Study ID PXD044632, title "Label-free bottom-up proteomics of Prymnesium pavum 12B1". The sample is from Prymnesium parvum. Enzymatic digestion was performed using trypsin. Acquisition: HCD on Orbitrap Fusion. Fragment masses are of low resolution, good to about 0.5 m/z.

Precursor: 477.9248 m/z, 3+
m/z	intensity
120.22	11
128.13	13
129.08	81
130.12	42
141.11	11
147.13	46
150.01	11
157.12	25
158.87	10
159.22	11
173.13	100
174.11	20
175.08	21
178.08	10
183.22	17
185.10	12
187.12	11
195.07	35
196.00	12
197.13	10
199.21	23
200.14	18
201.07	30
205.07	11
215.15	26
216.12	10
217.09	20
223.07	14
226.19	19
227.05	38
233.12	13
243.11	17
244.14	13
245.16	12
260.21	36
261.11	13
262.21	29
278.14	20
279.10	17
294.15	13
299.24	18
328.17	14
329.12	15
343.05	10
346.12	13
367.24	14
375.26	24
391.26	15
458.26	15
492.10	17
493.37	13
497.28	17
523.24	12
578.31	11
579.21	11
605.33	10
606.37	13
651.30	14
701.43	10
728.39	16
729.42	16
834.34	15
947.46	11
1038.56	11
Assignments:
y1-H2O	129.08
y1	147.13
a2	173.13
b2	201.07
y2-NH3	243.11
y2	260.21
y3	391.26
y4	492.10
y5	605.33
ID: TVGHTVTMLTMLK
Confidence: highly likely, 95%
PTMs: none
Elemental formula: C62H110N16O18S2
Bond coverage: 6 of 12
Source protein: Arginosuccinase (AB1Y20_010245, A0AB34K6M7)
Protein positions: 299-311
Organism: Prymnesium parvum
Observed mass: 1430.753 Da
Order not shown by the fragments: T1-V2, G3-M8